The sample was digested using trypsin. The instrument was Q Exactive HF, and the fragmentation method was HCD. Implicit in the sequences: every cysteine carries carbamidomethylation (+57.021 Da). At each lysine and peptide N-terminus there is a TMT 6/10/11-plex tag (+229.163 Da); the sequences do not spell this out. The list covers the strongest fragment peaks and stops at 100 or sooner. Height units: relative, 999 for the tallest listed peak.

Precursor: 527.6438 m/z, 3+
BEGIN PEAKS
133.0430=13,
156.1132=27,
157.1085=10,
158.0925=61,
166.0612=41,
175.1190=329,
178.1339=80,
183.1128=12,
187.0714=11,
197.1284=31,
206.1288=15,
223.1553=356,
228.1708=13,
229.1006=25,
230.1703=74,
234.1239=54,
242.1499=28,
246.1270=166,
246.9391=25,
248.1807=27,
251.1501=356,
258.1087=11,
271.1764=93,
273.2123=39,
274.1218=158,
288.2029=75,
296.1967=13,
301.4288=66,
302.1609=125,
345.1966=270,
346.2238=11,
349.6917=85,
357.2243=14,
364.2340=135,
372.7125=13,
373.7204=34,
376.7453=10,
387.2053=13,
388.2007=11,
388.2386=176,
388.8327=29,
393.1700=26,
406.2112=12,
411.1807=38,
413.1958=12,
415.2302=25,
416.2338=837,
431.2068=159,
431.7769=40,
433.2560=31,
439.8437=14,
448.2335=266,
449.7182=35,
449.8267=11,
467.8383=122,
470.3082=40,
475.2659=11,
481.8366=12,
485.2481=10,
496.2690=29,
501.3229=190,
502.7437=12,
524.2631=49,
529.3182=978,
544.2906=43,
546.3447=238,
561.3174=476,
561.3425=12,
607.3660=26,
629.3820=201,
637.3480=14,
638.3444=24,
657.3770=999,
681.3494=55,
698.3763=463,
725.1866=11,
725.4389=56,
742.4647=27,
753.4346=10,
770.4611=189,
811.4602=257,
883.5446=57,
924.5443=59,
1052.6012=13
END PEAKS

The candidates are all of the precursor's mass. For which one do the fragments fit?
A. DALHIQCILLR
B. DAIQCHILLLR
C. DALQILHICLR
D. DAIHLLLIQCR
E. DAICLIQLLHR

Option C: DALQILHICLR.

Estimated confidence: 99%
Explained peaks: 133.0430 immonium C(cam); 157.1085 y1-H2O; 158.0925 y1-NH3; 175.1190 y1; 223.1553 int(LH-CO); 230.1703 tag ion; 242.1499 int(LQ); 246.1270 int(IC-CO); 251.1501 int(LH); 271.1764 y2-NH3; 274.1218 int(IC); 288.2029 y2; 345.1966 b1; 349.6917 y5 2+; 364.2340 int(ILH); 387.2053 int(ICL); 388.2386 a2; 411.1807 int(HIC); 416.2338 b2; 431.2068 y3-NH3; 448.2335 y3; 501.3229 a3; 524.2631 int(LHIC); 529.3182 b3; 544.2906 y4-NH3; 561.3174 y4; 629.3820 a4; 657.3770 b4; 681.3494 y5-NH3; 698.3763 y5; 742.4647 a5; 753.4346 b5-NH3; 770.4611 b5; 811.4602 y6; 883.5446 b6; 924.5443 y7; 1052.6012 y8